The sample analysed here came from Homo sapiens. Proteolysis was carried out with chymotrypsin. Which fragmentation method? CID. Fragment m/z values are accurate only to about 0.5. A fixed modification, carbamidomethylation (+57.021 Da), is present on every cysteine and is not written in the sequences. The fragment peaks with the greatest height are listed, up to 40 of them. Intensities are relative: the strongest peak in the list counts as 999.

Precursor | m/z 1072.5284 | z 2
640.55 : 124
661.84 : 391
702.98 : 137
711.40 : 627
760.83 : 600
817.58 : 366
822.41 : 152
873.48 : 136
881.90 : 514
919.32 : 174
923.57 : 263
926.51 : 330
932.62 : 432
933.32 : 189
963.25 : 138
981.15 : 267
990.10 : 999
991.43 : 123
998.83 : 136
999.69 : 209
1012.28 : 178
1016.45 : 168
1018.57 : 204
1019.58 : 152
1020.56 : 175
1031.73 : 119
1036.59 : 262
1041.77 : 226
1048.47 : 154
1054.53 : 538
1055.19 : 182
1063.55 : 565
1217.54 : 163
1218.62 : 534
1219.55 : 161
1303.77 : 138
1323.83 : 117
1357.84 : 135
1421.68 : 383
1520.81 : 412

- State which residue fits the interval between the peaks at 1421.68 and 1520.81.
  The observed gap, 99.13, agrees with the residue mass of valine (V), 99.07.

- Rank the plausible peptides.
  ANGQIRASQHGSDVVIETDF
Estimated probability: 99%
Other contenders: -

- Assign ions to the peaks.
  {"661.84": "b(13)²⁺", "711.40": "b(7)", "760.83": "b(15)²⁺", "817.58": "b(16)²⁺", "822.41": "y(7)", "881.90": "b(17)²⁺", "926.51": "b(9)", "932.62": "b(18)²⁺", "990.10": "b(19)²⁺", "1218.62": "y(11)", "1219.55": "y(11)+i", "1421.68": "b(14)", "1520.81": "b(15)"}